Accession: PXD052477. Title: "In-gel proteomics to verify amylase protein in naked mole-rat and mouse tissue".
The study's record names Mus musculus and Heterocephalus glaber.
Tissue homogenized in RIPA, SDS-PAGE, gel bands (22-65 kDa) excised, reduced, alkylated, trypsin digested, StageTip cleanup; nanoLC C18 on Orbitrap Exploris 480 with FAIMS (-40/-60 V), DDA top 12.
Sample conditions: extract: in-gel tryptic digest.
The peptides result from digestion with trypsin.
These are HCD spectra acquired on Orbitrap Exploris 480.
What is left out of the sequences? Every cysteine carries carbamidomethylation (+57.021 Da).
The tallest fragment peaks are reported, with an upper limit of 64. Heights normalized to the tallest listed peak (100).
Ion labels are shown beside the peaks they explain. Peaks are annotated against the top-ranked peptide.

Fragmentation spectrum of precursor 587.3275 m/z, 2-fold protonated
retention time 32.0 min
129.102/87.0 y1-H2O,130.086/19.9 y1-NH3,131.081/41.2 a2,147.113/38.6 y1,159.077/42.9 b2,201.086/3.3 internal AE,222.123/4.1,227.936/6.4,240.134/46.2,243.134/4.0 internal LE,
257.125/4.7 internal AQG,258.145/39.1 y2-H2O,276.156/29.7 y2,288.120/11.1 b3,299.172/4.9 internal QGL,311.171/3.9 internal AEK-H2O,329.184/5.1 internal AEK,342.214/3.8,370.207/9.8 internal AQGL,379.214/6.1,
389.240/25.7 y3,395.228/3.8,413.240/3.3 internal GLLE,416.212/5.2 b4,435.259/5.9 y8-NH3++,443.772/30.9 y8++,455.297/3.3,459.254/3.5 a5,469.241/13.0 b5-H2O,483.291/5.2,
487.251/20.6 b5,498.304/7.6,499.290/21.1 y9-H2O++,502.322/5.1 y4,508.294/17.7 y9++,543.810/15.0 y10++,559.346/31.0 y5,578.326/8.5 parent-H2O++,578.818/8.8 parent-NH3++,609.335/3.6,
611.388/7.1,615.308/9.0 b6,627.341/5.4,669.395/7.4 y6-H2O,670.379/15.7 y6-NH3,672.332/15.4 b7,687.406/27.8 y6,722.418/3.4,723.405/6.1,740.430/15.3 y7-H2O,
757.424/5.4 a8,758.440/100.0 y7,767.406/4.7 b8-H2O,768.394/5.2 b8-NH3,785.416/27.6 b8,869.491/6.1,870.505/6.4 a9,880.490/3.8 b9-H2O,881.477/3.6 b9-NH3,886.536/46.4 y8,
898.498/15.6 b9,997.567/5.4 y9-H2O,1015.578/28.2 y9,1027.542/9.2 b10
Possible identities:
#1 SAEKAQGLLEK | 0.99
Modifications: none; Molecular formula: C50H88N14O18; Monoisotopic mass: 1172.6401 Da; Precursor mass error: +0.3 ppm; Explained intensity: 89%; Protein's organism: Heterocephalus glaber; Precursor neutral mass: 1172.640 Da